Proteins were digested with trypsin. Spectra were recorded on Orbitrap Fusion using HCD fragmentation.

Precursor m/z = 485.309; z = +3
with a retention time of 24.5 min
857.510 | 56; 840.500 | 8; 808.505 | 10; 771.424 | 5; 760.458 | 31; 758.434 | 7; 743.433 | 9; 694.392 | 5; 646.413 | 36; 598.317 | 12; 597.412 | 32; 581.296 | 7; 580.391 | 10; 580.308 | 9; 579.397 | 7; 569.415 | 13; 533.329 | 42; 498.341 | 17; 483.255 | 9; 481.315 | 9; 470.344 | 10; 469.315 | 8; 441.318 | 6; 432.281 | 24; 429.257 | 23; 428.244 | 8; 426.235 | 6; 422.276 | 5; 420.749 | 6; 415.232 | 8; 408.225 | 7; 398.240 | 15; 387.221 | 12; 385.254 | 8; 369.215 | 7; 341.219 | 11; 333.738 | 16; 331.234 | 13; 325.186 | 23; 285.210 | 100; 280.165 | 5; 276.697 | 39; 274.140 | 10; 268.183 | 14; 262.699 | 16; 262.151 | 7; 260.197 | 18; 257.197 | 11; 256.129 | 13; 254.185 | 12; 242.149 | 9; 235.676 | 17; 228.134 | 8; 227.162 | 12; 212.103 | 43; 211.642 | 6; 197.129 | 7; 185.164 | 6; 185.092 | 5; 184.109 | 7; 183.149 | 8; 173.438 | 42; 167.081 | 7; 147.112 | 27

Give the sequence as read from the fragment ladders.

Charge 3+ and m/z 485.309 put the neutral mass of the precursor at 1452.905 Da.

For the y series, read from the C-terminus and start from water plus a proton (19.018):
y1 147.112: +128.094 = K
y2 260.197: +113.085 = L/I
y3 331.234: +71.037 = A
y4 432.281: +101.047 = T
y5 533.329: +101.048 = T
y6 646.413: +113.084 = L/I
y7 760.458: +114.045 = N
y8 857.510: +97.052 = P
What remains between the final y ion and the whole peptide (MH+)? 596.40 = a gap (residues unknown)

For the b series, read from the N-terminus and start from a proton (1.007):
b2 257.197: +256.190 = a gap consistent with K + K
b3 385.254: +128.057 = Q
b4 498.341: +113.087 = L/I
b5 597.412: +99.071 = V
b7 808.505: +211.093 = a gap that fits N + P (order open)

Together the steps give {256.190}QLVPNLTTALK, with each open stretch written as its mass. Mass does not tell L from I, so L stands for either.

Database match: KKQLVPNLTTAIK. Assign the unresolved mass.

256.190 Da is KK, whose residues add up to 256.190.
Its calculated mass is 1452.903 Da, and the precursor gives 1452.905.

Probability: 99%
Fragment matches: 147.112 -> y1, 256.129 -> int. TTA-H2O, 257.197 -> b2, 260.197 -> y2, 274.140 -> int. TTA, 325.186 -> int. PNL, 331.234 -> y3, 341.219 -> int. QLV, 385.254 -> b3, 387.221 -> int. LTTA, 420.749 -> y8-NH3 2+, 426.235 -> int. PNLT, 429.257 -> y8 2+, 432.281 -> y4, 469.315 -> int. KQLV, 470.344 -> a4, 481.315 -> b4-NH3, 498.341 -> b4, 533.329 -> y5, 569.415 -> a5, 579.397 -> b5-H2O, 597.412 -> b5, 598.317 -> int. PNLTTA, 646.413 -> y6, 743.433 -> y7-NH3, 760.458 -> y7, 808.505 -> b7, 857.510 -> y8